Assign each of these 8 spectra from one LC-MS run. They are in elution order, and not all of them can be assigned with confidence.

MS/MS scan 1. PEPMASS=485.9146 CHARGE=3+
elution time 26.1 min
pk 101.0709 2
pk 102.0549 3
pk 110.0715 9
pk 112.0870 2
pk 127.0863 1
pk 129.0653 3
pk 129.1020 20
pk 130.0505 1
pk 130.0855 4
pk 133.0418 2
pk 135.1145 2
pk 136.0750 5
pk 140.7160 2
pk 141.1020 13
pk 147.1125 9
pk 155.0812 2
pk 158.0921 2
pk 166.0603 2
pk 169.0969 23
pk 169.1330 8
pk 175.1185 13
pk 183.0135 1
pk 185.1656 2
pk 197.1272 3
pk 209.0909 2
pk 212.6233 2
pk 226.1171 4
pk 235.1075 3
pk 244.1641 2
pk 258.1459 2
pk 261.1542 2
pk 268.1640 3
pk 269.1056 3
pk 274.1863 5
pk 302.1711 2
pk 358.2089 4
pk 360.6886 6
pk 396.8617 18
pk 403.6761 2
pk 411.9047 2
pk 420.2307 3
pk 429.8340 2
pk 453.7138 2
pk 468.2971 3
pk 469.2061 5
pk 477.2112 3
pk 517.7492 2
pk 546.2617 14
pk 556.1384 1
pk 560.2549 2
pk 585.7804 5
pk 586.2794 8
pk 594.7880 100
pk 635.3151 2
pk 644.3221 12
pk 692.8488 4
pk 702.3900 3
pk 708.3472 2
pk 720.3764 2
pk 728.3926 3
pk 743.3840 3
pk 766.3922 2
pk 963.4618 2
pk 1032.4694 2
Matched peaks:
175.1185  y1 +R
720.3764  y6
360.6886  y6++
963.4618  y8 +QN[Deamidated]
517.7492  y9++ +A
546.2617  y10++ +G
594.7880  y11++ +P
396.8617  y11+++
644.3221  y12++ +V
692.8488  y13++ +P
169.0969  b2 +AP
268.1640  b3 +V
158.0921  y1-NH3
585.7804  y11-H2O++
586.2794  y11-NH3++
635.3151  y12-H2O++
141.1020  a2
127.0863  internal PG-CO
129.0653  internal GA
155.0812  internal PG
169.1330  internal PV-CO
197.1272  internal PV
226.1171  internal PGA
469.2061  internal PGAQN[Deamidated]
101.0709  immonium Q
112.0870  immonium R-NH3
Leading candidate: APVPGAQN[Deamidated]SSQSRR, 0.90 / APVPGAQ[Deamidated]NSSQSRR, 0.05
These differ only in where the modification sits.
Mods: deamidation on N8 | Elemental formula: C58H98N22O22 | Calculated mass: 1454.7226 Da | Taxon: Mus musculus | Order not fixed by the main ion series: Q7-N8, S9-R13

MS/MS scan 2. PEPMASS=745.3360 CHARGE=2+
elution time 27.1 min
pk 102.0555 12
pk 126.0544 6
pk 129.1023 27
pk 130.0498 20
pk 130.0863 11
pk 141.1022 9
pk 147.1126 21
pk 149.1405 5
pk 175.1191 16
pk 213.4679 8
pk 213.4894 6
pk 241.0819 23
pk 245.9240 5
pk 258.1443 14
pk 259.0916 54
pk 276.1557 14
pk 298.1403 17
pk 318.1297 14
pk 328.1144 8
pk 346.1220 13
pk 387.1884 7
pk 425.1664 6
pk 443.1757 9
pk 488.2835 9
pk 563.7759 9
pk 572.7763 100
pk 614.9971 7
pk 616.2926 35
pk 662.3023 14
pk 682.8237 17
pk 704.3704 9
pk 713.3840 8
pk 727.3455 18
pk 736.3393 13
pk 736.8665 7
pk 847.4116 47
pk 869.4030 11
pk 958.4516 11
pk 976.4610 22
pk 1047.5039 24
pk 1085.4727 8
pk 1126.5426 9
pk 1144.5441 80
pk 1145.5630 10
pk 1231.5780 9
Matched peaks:
147.1126  y1 +K
276.1557  y2 +E
662.3023  y5 +EQE
847.4116  y7 +GK
976.4610  y8 +E
1047.5039  y9 +A
1144.5441  y10 +P
572.7763  y10++
1231.5780  y11 +S
616.2926  y11++
130.0498  b1 +[Formyl]-T
259.0916  b2 +E
346.1220  b3 +S
443.1757  b4 +P
1085.4727  b10
129.1023  y1-H2O
130.0863  y1-NH3
258.1443  y2-H2O
387.1884  y3-H2O
958.4516  y8-H2O
1126.5426  y10-H2O
563.7759  y10-H2O++
241.0819  b2-H2O
328.1144  b3-H2O
425.1664  b4-H2O
102.0555  a1
318.1297  a3
298.1403  internal PAE
Leading candidate: [Formyl]-TESPAEGKEQEEK, 0.75 / T[Formyl]ESPAEGKEQEEK, 0.10
These differ only in where the modification sits.

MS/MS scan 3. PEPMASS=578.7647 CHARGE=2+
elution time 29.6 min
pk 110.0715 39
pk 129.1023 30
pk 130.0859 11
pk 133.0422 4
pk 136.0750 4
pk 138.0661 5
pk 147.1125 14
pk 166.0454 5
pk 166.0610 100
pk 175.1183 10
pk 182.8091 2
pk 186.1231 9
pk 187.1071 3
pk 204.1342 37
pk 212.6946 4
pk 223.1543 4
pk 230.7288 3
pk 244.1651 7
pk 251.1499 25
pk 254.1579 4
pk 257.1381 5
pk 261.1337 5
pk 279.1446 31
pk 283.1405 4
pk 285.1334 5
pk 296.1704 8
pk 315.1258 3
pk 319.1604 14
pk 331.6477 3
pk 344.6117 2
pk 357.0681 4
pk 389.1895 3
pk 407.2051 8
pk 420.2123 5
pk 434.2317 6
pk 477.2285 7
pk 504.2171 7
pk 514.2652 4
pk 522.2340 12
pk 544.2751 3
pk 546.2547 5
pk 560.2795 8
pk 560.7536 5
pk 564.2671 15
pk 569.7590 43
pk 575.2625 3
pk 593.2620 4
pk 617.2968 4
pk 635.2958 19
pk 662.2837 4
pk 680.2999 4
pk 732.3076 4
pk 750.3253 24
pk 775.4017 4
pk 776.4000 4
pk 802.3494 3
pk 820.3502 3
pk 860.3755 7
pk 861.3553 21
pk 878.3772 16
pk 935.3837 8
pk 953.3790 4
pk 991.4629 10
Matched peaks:
147.1125  y1 +K
204.1342  y2 +G
319.1604  y3 +D
420.2123  y4 +T
477.2285  y5 +G
564.2671  y6 +S
635.2958  y7 +A
750.3253  y8 +D
878.3772  y9 +Q
991.4629  y10 +L
166.0610  b1 +[Formyl]-H
279.1446  b2 +L
407.2051  b3 +Q
522.2340  b4 +D
593.2620  b5 +A
680.2999  b6 +S
953.3790  b9 +GTD
129.1023  y1-H2O
130.0859  y1-NH3
186.1231  y2-H2O
187.1071  y2-NH3
546.2547  y6-H2O
617.2968  y7-H2O
732.3076  y8-H2O
860.3755  y9-H2O
861.3553  y9-NH3
261.1337  b2-H2O
389.1895  b3-H2O
504.2171  b4-H2O
575.2625  b5-H2O
662.2837  b6-H2O
331.6477  b6-H2O++
820.3502  b8-H2O
935.3837  b9-H2O
138.0661  a1
251.1499  a2
569.7590  p-H2O++
110.0715  immonium H
Leading candidate: [Formyl]-HLQDASGTDGK, 0.90
Mods: formylation on the N-terminus | Elemental formula: C46H73N15O20 | Calculated mass: 1155.5156 Da | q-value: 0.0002 | Taxon: Mus musculus | Order not fixed by the main ion series: none

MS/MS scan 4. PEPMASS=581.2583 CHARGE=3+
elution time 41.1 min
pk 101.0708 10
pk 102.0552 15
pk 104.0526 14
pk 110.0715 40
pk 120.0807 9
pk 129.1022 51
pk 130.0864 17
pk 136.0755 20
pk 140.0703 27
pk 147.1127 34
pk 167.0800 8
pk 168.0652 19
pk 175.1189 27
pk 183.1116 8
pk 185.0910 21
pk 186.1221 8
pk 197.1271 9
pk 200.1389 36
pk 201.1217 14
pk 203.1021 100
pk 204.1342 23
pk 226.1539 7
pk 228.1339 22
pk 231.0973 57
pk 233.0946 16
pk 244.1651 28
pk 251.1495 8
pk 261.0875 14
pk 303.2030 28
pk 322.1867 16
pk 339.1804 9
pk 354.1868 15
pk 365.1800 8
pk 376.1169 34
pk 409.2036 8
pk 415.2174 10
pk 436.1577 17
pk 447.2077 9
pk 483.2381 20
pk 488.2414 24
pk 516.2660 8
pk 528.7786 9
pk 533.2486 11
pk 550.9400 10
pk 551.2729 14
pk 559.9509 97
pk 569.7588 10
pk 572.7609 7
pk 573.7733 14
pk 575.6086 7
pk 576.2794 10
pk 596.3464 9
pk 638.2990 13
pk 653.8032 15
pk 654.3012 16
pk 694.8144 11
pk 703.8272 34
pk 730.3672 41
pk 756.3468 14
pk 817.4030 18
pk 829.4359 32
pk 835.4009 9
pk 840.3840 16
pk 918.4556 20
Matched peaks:
147.1127  y1 +K
244.1651  y2 +P
756.3468  y6
447.2077  y7++ +H
569.7588  y10++ +GST
653.8032  y12++ +PA
488.2414  y13+++ +R
436.1577  b4
129.1022  y1-H2O
130.0864  y1-NH3
226.1539  y2-H2O
101.0708  a2
102.0552  immonium E
110.0715  immonium H
136.0755  immonium Y
654.3012  y12++ M+1
Leading candidate: AGC[Trioxidation]RPAGSTHGYEYPK, 0.35

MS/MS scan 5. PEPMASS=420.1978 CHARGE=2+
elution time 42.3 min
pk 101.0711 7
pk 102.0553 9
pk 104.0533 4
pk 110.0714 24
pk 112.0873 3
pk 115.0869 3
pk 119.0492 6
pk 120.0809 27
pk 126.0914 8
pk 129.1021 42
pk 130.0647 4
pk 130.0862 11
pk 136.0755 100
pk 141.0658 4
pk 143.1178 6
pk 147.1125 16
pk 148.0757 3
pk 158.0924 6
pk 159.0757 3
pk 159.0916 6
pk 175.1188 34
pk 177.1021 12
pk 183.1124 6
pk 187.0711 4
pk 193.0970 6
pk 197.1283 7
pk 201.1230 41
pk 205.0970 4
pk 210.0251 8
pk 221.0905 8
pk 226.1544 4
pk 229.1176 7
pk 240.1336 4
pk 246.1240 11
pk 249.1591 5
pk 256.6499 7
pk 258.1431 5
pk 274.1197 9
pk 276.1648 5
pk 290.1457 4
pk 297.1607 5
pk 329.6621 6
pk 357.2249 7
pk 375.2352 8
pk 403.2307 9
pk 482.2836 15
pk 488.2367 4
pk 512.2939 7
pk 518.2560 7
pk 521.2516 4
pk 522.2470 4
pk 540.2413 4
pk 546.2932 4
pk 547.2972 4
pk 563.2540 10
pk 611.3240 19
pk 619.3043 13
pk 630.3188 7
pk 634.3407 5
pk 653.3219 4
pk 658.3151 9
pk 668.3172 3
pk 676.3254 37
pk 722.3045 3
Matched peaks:
175.1188  y1 +R
290.1457  y2 +S[Formyl]
403.2307  y3 +L
518.2560  y4 +D
619.3043  y5 +T
676.3254  y6 +G
221.0905  b2 +YG
158.0924  y1-NH3
658.3151  y6-H2O
329.6621  y6-H2O++
193.0970  a2
112.0873  immonium R-NH3
136.0755  immonium Y
Leading candidate: YGTDLS[Formyl]R, 0.90
Mods: formylation on S6 | Elemental formula: C35H54N10O14 | Calculated mass: 838.3821 Da | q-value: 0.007 | Taxon: Mus musculus | Order not fixed by the main ion series: none

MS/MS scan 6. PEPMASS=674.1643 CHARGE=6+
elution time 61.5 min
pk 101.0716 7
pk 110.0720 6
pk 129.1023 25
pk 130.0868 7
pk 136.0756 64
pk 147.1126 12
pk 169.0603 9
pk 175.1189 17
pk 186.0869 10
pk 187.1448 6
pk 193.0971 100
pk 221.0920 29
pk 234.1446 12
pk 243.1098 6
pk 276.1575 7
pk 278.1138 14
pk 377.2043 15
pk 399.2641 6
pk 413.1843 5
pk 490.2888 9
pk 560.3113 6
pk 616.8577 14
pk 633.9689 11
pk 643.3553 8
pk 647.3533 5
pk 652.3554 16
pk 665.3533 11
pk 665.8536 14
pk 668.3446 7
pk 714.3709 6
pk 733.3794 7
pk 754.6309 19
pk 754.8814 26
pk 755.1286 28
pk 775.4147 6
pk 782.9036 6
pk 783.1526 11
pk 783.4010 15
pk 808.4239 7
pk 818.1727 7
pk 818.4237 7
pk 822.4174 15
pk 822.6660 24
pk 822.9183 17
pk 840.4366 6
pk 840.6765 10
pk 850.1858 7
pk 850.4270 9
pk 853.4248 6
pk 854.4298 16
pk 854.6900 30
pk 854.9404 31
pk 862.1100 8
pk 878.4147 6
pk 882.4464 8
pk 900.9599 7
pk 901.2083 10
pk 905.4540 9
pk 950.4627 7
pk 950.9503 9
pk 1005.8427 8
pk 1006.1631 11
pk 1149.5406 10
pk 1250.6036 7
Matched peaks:
147.1126  y1 +K
234.1446  y2 +S
853.4248  y16++
950.4627  y17++ +H[Carbamidomethyl]
633.9689  y17+++
714.3709  y19+++ +IK
733.3794  y20+++ +G
862.1100  y24+++
1005.8427  y28+++
221.0920  b2 +GY
278.1138  b3 +G
129.1023  y1-H2O
130.0868  y1-NH3
193.0971  a2
186.0869  internal GAG
243.1098  internal GQG
101.0716  immonium Q
110.0720  immonium H
136.0756  immonium Y
Leading candidate: GYGYGQGAGTLSTDKGESLGIKH[Carbamidomethyl]EEAPGHRPTTNPNASK, 0.25 / GYGYGQGAGTLSTDKGESLGIKHEEAPGH[Carbamidomethyl]RPTTNPNASK, 0.05
These differ only in where the modification sits.

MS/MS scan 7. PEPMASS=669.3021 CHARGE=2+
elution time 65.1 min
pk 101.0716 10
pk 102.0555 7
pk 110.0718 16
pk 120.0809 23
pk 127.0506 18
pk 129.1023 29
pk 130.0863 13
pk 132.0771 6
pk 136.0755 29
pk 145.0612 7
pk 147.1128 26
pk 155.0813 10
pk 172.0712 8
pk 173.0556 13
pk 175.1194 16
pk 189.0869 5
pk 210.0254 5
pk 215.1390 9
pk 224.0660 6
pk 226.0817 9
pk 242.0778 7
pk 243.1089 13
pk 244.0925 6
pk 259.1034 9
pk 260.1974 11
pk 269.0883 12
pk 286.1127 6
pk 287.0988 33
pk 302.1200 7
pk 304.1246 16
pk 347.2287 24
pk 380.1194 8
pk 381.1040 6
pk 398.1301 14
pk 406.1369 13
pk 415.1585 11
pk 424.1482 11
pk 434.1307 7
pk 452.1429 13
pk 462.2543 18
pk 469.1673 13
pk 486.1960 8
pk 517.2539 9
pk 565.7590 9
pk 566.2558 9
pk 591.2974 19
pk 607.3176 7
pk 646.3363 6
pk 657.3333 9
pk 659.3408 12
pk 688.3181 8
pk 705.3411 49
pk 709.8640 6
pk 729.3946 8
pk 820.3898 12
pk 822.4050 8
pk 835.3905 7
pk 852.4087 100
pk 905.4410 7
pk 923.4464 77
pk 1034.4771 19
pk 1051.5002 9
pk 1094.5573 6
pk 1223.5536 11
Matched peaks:
147.1128  y1 +K
260.1974  y2 +L
347.2287  y3 +S
462.2543  y4 +D
591.2974  y5 +E
705.3411  y6 +N
852.4087  y7 +F
923.4464  y8 +A
1051.5002  y9 +Q
173.0556  b2 +N[Deamidated]G
287.0988  b3 +N
415.1585  b4 +Q
486.1960  b5 +A
129.1023  y1-H2O
130.0863  y1-NH3
688.3181  y6-NH3
835.3905  y7-NH3
905.4410  y8-H2O
1034.4771  y9-NH3
517.2539  y9-H2O++
269.0883  b3-H2O
398.1301  b4-NH3
469.1673  b5-NH3
145.0612  a2
259.1034  a3
172.0712  internal GN
226.0817  internal NE-H2O
243.1089  internal NQ
244.0925  internal NE
101.0716  immonium Q
102.0555  immonium E
120.0809  immonium F
Leading candidate: N[Deamidated]GNQAFNEDSLK, 0.80 / NGN[Deamidated]QAFNEDSLK, 0.15
These differ only in where the modification sits.
Taxon: Mus musculus

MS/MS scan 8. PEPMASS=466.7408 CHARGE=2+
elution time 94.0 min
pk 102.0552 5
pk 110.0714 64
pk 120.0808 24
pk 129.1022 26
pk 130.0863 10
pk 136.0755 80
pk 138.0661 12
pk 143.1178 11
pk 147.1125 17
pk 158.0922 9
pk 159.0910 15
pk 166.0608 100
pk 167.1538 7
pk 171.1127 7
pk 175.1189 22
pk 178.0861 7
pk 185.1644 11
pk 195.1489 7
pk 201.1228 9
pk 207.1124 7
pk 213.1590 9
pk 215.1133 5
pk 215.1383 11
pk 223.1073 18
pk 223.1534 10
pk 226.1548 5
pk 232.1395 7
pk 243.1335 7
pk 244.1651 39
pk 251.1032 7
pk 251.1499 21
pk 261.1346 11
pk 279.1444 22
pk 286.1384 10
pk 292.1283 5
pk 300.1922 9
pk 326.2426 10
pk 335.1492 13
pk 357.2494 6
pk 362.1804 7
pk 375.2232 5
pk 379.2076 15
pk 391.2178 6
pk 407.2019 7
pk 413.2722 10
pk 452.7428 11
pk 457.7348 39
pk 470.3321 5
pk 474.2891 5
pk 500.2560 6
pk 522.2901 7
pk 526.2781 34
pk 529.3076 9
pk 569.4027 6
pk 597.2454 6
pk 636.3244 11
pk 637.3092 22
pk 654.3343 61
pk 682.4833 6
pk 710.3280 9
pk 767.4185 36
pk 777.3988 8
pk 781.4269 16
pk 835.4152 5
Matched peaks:
175.1189  y1 +R
232.1395  y2 +G
379.2076  y3 +F
526.2781  y4 +F
654.3343  y5 +Q
767.4185  y6 +L
166.0608  b1 +[Formyl]-H
279.1444  b2 +L
407.2019  b3 +Q
158.0922  y1-NH3
215.1133  y2-NH3
362.1804  y3-NH3
637.3092  y5-NH3
261.1346  b2-H2O
138.0661  a1
251.1499  a2
457.7348  p-H2O++
110.0714  immonium H
120.0808  immonium F
Leading candidate: [Formyl]-HLQFFGR, 0.90
Mods: formylation on the N-terminus | Elemental formula: C44H61N13O10 | Calculated mass: 931.4664 Da | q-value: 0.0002 | Taxon: Mus musculus | Order not fixed by the main ion series: none

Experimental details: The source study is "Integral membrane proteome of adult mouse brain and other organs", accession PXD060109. Biological source: Mus musculus. Sample conditions: genotype: wild type; material: spleen; extract: integral membrane fraction (carbonate-extracted); time: adult. The enzyme used for digestion was trypsin.